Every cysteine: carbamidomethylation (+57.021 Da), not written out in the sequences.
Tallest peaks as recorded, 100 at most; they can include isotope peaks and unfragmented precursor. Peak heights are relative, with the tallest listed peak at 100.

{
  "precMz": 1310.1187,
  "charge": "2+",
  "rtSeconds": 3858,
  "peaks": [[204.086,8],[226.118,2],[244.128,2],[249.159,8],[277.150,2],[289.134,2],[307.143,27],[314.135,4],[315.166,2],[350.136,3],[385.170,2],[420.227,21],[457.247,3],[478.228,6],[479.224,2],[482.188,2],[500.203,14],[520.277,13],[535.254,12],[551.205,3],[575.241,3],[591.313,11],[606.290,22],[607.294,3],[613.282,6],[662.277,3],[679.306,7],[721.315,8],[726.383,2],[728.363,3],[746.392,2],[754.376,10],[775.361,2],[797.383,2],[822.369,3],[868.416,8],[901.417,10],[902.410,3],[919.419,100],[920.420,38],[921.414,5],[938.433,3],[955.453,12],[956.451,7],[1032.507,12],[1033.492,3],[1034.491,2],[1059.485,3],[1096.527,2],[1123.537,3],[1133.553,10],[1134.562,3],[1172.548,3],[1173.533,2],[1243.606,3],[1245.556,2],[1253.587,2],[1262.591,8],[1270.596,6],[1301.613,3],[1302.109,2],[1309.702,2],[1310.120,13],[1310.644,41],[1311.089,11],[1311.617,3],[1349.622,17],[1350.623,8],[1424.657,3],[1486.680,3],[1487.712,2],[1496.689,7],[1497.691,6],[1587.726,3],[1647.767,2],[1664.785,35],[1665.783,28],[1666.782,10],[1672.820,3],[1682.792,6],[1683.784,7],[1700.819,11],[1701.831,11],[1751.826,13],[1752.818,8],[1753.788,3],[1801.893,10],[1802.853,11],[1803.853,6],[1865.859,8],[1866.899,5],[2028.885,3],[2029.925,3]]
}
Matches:
1. YLKDAYNSPAFSETLPTDADLCK - 0.99
Chemical formula: C116H175N27O40S
Cleavages seen: 18 of 22
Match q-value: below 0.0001
Protein: Chloride intracellular channel (DPMN_043868, A0A9D4D3I0)
Taxon: Dreissena polymorpha
Measured neutral mass: 2618.223 Da
Order not fixed by the main ion series: Y1-L2, K3-D4, P9-A10, C22-K23
Interpreted peaks:
307.14	y2
420.23	y3
535.25	y4
606.29	y5
721.32	y6
822.37	y7
919.42	y8
1032.51	y9
1133.55	y10
1262.59	y11
1349.62	y12
1496.69	y13
1664.79	y15
1751.83	y16
1865.86	y17
277.15	b2
520.28	b4
591.31	b5
754.38	b6
868.42	b7
955.45	b8
1123.54	b10
1270.60	b11
1486.68	b13
1587.73	b14
1700.82	b15
289.13	y2-18
901.42	y8-18
1245.56	y11-17
775.36	y14-18^2
1647.77	y15-17
938.43	b8-17
1253.59	b11-17
1682.79	b15-18
1683.78	b15-17
249.16	a2
726.38	a6
1672.82	a15
1301.61	prec-17^2
1310.12	prec^2
244.13	KD internal
314.14	PTD internal
315.17	KDA internal
350.14	DAY internal
385.17	PTDA internal
478.23	KDAY internal
613.28	PTDADL internal
607.29	y5+i
920.42	y8+i
956.45	b8+i
1134.56	y10+i
1302.11	prec-17^2+i
1350.62	y12+i
1497.69	y13+i
1665.78	y15+i
1666.78	y15+2i
1701.83	b15+i
1752.82	y16+i

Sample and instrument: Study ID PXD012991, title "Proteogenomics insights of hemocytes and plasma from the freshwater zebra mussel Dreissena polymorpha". Sample organism: Dreissena polymorpha. The peptides come from proteins digested with trypsin. Instrument = Q Exactive.